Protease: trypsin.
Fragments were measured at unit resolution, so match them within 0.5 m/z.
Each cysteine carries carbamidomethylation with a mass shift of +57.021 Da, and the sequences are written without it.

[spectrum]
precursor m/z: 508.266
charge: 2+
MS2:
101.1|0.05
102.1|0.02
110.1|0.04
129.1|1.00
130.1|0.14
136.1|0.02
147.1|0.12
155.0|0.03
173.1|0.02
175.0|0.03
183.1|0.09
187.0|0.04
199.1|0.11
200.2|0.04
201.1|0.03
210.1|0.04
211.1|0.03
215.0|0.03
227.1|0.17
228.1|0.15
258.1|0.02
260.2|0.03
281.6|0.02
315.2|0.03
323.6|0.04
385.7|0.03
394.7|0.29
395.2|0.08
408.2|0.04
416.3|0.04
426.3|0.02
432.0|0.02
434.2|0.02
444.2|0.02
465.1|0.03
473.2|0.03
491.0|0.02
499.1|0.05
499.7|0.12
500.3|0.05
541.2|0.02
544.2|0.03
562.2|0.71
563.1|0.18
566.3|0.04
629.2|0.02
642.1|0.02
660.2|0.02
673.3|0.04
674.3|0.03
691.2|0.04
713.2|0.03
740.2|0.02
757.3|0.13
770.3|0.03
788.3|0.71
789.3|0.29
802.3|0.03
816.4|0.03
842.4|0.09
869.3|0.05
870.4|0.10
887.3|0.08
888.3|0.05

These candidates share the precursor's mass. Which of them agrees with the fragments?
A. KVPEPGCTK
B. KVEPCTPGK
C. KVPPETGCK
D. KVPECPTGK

Select A (KVPEPGCTK). Counting the matched b and y ions gives 12 for A, 9 for B, 9 for C and 10 for D.

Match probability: 99%
Identified fragments: {"y1": 147.1, "y3": 408.2, "y4": 465.1, "y5": 562.2, "y5^2+": 281.6, "y6": 691.2, "y7": 788.3, "y7^2+": 394.7, "y8": 887.3, "y8^2+": 444.2, "b2": 228.1, "y1-H2O": 129.1, "y5-H2O": 544.2, "y6-H2O": 673.3, "y7-H2O": 770.3, "y8-NH3": 870.4, "b2-H2O": 210.1, "a1": 101.1, "y5 iso1": 563.1, "y7 iso1": 789.3, "y8 iso1": 888.3}